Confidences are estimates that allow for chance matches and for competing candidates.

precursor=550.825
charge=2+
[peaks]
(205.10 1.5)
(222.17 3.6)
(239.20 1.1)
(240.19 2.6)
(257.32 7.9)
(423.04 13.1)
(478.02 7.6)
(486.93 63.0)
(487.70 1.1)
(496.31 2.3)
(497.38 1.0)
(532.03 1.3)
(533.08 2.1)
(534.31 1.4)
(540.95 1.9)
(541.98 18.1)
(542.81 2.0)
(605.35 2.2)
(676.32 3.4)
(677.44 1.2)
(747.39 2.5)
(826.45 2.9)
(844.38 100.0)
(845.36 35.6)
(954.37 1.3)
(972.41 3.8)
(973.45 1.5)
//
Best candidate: KKPAAASAGTAK
Certainty: very high, 99%
Close rivals: n/a
Modifications: none
Calculated monoisotopic mass: 1099.6350 Da
Protein: Large ribosomal subunit protein eL22 (BEMITA_LOCUS810, A0A9N9ZZU3)
Residues: 32-43
Precursor neutral mass: 1099.635 Da
Order not fixed by the main ion series: A6-K12
Marked peaks:
  239.20 b2-H2O
  240.19 b2-NH3
  257.32 b2
  423.04 y10++
  486.93 y11++
  496.31 b5
  497.38 b5 M+1
  541.98 parent-H2O++
  605.35 y7
  676.32 y8
  677.44 y8 M+1
  747.39 y9
  826.45 y10-H2O
  844.38 y10
  845.36 y10 M+1
  972.41 y11
  973.45 y11 M+1

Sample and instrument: The sample analysed here came from Bemisia tabaci. Sample conditions: material: whole adult insects; medium: cotton seedlings. Proteins were digested with trypsin. The measurements were made on LTQ Orbitrap Velos. Fragment tolerance: 0.5 m/z.